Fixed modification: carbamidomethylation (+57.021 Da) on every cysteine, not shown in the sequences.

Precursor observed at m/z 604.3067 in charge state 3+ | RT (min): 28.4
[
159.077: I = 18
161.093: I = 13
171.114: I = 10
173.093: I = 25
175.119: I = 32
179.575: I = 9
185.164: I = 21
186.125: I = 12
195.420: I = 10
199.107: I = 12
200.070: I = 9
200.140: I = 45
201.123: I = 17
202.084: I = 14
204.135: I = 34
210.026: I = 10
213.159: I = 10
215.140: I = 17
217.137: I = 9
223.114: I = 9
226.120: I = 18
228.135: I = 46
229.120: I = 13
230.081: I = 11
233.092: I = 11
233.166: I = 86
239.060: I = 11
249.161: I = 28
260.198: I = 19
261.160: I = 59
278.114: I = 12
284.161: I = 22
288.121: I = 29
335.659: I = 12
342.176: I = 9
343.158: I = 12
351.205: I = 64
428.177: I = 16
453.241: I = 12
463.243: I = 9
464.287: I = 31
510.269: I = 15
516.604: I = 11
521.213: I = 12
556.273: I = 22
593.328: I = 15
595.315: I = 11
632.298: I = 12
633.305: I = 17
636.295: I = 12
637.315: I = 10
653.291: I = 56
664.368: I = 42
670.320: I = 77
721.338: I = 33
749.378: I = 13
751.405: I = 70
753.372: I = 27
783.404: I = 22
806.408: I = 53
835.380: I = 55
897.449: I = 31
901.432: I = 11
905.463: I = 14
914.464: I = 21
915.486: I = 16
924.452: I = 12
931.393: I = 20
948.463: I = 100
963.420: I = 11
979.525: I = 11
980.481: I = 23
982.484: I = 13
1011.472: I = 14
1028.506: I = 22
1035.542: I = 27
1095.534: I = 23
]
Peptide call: KNPTDNINYSAEIFGK [confident, 99%]
PTMs: none; Elemental formula: C80H123N21O27; Theoretical neutral mass: 1809.8897 Da; Precursor mass error: +4.7 ppm; Intensity explained: 34%; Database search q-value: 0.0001
Identified fragments:
| m/z | ion |
|---|---|
| 186.125 | y(2)-H2O+ |
| 204.135 | y(2)+ |
| 226.120 | b(2)-NH3+ |
| 288.121 | SAE internal |
| 335.659 | b(6)++ |
| 342.176 | NIN internal |
| 351.205 | y(3)+ |
| 428.177 | NPTD internal |
| 464.287 | y(4)+ |
| 556.273 | b(5)+ |
| 593.328 | y(5)+ |
| 653.291 | b(6)-NH3+ |
| 664.368 | y(6)+ |
| 670.320 | b(6)+ |
| 751.405 | y(7)+ |
| 783.404 | b(7)+ |
| 897.449 | b(8)+ |
| 914.464 | y(8)+ |
| 1011.472 | y(9)-NH3+ |
| 1028.506 | y(9)+ |

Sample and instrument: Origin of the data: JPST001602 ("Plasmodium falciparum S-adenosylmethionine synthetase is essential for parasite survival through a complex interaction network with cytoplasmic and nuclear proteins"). Experimental condition: organism: Plasmodium falciparum; strain: NF54; extract: streptavidin pull-down of biotinylated proteins; method: nanoLC-MS/MS Orbitrap Exploris 480 DDA positive mode. Cleavage enzyme: trypsin. Note that fragmentation was by HCD.